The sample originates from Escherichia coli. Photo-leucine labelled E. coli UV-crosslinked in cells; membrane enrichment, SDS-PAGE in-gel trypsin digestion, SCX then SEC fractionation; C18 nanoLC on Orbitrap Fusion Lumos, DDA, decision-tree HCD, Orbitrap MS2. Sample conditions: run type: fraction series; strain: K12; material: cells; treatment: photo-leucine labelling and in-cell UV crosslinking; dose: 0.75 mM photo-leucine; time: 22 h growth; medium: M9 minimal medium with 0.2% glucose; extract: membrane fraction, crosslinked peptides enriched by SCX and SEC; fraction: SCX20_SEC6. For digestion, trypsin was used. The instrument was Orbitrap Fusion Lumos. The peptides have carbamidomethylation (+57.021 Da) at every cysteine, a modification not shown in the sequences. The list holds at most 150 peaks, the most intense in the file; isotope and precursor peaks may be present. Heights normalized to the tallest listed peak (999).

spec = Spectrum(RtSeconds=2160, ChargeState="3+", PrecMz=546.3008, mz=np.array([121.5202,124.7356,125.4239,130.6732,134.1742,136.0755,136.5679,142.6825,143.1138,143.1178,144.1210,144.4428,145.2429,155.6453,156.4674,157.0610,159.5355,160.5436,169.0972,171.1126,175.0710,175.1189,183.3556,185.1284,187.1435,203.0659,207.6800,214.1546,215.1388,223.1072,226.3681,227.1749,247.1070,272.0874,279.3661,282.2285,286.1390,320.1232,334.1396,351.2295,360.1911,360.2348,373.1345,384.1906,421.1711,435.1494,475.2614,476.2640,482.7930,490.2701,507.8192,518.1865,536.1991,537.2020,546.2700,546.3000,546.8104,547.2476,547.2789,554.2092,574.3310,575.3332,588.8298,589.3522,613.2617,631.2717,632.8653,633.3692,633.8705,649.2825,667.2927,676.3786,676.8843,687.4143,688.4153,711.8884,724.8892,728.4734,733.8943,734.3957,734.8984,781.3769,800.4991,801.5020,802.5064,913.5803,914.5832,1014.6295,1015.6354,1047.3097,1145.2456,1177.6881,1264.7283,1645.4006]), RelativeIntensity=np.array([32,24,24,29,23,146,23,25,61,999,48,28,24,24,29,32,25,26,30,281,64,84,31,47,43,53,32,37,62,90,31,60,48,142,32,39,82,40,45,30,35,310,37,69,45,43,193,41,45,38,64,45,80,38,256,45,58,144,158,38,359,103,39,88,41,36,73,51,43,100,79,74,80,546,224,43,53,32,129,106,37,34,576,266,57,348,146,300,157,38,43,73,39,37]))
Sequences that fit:
1) GLDSSYTLILVDGKR (confidence 99%)
PTMs: none | Elemental formula: C72H121N19O24 | Theoretical neutral mass: 1635.8832 Da | Mass error: -1.6 ppm | Explained intensity: 71% | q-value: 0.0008 | Protein: Colicin I receptor (cirA, P17315) | Stretches of unproven order: G1-L2, G13-K14
Assigned peaks: 136.0755 -> imm Y | 143.1178 -> a2 | 144.1210 -> a2 M+1 | 157.0610 -> internal SS-H2O | 171.1126 -> b2 | 175.0710 -> internal SS | 175.1189 -> y1 | 187.1435 -> internal TL-CO | 203.0659 -> internal DS | 215.1388 -> internal TL | 227.1749 -> internal LI | 286.1390 -> b3 | 360.2348 -> y3 | 475.2614 -> y4 | 476.2640 -> y4 M+1 | 507.8192 -> y9 2+ | 546.3000 -> p 3+ | 574.3310 -> y5 | 575.3332 -> y5 M+1 | 589.3522 -> y10 2+ | 632.8653 -> y11 2+ | 633.3692 -> y11 2+ M+1 | 633.8705 -> y11 2+ M+2 | 676.3786 -> y12 2+ | 676.8843 -> y12 2+ M+1 | 687.4143 -> y6 | 688.4153 -> y6 M+1 | 724.8892 -> y13-H2O 2+ | 733.8943 -> y13 2+ | 734.3957 -> y13 2+ M+1 | 734.8984 -> y13 2+ M+2 | 800.4991 -> y7 | 801.5020 -> y7 M+1 | 802.5064 -> y7 M+2 | 913.5803 -> y8 | 914.5832 -> y8 M+1 | 1014.6295 -> y9 | 1015.6354 -> y9 M+1 | 1177.6881 -> y10 | 1264.7283 -> y11